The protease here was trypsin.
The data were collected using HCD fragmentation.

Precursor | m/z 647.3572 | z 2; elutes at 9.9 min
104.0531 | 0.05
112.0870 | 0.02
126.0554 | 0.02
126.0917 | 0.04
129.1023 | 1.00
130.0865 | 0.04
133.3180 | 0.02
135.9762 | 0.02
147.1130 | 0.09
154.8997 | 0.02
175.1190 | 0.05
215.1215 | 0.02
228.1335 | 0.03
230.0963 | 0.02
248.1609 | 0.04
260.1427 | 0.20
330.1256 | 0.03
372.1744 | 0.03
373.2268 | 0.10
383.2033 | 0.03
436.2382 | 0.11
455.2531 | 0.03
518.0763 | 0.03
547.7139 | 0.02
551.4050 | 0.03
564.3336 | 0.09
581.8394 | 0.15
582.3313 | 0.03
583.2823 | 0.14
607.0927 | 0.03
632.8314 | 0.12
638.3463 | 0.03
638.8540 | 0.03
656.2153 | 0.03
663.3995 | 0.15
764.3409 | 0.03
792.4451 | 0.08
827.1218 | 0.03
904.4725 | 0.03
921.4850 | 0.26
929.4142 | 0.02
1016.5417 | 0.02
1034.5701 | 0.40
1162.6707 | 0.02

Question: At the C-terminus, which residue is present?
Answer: K, lysine.

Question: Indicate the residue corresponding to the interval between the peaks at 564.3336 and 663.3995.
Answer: The gap is 99.0659, which matches valine (V), residue mass 99.0684.

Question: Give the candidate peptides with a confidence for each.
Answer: MKIEEVKSTTK (99%)

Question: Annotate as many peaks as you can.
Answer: immonium M (104.0531), y1-H2O (129.1023), y1-NH3 (130.0865), y1 (147.1130), y2 (248.1609), b2 (260.1427), internal IEE (372.1744), b3 (373.2268), y4 (436.2382), y5 (564.3336), y10^2+ (581.8394), p-H2O^2+ (638.3463), p-NH3^2+ (638.8540), y6 (663.3995), y7 (792.4451), y8-NH3 (904.4725), y8 (921.4850), y9 (1034.5701), y10 (1162.6707)